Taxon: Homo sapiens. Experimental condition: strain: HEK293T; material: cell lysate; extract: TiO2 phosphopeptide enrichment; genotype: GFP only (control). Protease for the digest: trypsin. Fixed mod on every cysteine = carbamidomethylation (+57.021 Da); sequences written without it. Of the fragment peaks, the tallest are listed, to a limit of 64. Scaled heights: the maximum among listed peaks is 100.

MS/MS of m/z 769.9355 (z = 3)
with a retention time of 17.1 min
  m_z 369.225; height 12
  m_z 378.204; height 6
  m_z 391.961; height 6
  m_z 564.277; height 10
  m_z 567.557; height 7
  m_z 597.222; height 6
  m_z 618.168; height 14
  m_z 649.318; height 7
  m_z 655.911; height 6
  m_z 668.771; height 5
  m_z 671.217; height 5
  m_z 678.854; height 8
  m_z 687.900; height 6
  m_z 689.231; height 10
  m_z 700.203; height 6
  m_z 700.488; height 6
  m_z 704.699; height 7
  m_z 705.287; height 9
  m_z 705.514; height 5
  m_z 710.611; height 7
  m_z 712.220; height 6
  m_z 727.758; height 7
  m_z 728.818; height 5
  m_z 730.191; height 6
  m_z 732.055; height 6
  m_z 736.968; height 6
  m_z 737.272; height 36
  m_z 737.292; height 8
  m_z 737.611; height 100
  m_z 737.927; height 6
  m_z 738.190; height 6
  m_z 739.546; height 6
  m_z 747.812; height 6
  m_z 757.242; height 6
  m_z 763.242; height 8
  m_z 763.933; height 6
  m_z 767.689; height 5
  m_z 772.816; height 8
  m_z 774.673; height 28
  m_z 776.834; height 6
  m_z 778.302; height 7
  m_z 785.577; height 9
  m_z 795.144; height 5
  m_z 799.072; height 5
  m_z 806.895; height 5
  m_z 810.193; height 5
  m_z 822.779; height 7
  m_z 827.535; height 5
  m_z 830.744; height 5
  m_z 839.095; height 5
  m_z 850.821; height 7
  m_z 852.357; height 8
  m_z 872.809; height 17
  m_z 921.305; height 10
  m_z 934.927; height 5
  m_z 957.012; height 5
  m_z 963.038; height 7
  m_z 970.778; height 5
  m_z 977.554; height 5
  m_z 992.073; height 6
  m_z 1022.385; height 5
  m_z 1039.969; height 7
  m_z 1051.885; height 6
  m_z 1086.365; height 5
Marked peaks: no ion series assigned
Proposed peptide: none found
Neutral mass: 2306.785 Da